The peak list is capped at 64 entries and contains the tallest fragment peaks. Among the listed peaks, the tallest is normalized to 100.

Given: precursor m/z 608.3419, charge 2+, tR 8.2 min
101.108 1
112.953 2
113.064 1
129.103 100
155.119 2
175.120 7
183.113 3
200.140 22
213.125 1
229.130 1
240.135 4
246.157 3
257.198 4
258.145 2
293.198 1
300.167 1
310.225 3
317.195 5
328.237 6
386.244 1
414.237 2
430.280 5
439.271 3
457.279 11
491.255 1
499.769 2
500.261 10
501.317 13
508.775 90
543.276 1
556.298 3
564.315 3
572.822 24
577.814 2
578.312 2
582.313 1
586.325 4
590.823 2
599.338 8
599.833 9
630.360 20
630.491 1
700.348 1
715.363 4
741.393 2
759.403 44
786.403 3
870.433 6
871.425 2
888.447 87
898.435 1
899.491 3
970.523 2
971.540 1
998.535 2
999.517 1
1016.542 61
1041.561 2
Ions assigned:
mz,ion
101.11,immonium K
175.12,y1
183.11,b2-NH3
200.14,b2
229.13,y2-NH3
240.14,int. KE-H2O
246.16,y2
257.20,int. KK
258.15,int. KE
300.17,y3-NH3
310.23,b3-H2O
317.20,y3
328.24,b3
386.24,int. KKE
430.28,y4
439.27,b4-H2O
457.28,b4
499.77,y9-H2O++
500.26,y9-NH3++
501.32,y5
508.78,y9++
564.32,y10-NH3++
572.82,y10++
586.33,b5
599.34,parent-H2O++
599.83,parent-NH3++
630.36,y6
715.36,b6
741.39,y7-H2O
759.40,y7
786.40,b7
870.43,y8-H2O
871.43,y8-NH3
888.45,y8
899.49,b8
970.52,b9
998.54,y9-H2O
999.52,y9-NH3
1016.54,y9
1041.56,b10
Peptide call: AKKEEEALAAR (confidence 99%)
Modified residues: none
Calculated monoisotopic mass: 1214.6619 Da
Error: +6.0 ppm
Matched intensity: 79%
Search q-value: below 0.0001
Stretches of unproven order: none

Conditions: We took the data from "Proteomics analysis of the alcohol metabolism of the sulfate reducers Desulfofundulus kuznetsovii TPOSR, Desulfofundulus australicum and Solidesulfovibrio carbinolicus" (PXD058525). Experimental condition: material: cells; genotype: wild type; treatment: electron donor: methanol; dose: 20 mM; medium: sulfate basal medium with cobalt and vitamin B12; time: mid-exponential phase. Peptides were generated by digestion with trypsin. Instrument: Orbitrap Exploris 480; fragmentation: HCD.